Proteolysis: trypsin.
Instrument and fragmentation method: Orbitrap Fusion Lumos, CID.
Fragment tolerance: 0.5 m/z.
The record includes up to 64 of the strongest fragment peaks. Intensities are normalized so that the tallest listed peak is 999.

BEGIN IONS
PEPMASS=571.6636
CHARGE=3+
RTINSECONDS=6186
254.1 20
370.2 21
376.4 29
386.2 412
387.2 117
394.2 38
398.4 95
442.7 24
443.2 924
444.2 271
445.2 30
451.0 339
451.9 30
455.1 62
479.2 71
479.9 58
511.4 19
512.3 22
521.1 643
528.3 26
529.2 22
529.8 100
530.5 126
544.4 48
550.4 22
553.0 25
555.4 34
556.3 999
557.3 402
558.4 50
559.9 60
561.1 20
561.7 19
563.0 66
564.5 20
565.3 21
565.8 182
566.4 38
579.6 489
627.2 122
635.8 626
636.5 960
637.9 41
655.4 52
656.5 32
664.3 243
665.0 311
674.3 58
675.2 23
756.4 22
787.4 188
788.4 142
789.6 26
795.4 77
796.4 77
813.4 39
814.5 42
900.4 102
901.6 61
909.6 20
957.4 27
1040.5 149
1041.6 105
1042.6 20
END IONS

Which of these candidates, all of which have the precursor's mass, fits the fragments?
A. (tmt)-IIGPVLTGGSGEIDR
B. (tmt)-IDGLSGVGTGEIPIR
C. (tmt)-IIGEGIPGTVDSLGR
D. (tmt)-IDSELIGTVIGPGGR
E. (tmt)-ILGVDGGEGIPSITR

The answer is D, (tmt)-IDSELIGTVIGPGGR. Count of matched b and y ions: 0 for A, 1 for B, 3 for C, 10 for D and 0 for E.

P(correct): 99%
Labelled peaks: 386.2 -> y4, 387.2 -> y4 isotope, 398.4 -> y9-H2O²⁺, 443.2 -> y5, 444.2 -> y5 isotope, 451.0 -> b6²⁺, 479.2 -> b7²⁺, 521.1 -> b8-H2O²⁺, 529.8 -> b8²⁺, 556.3 -> y6, 557.3 -> y6 isotope, 565.8 -> precursor-H2O³⁺, 579.6 -> b9²⁺, 635.8 -> b10²⁺, 664.3 -> b11²⁺, 674.3 -> b4, 675.2 -> b4 isotope, 756.4 -> y8, 787.4 -> b5, 795.4 -> y9-H2O, 813.4 -> y9, 900.4 -> b6, 901.6 -> b6 isotope, 957.4 -> b7, 1040.5 -> b8-H2O, 1041.6 -> b8-H2O isotope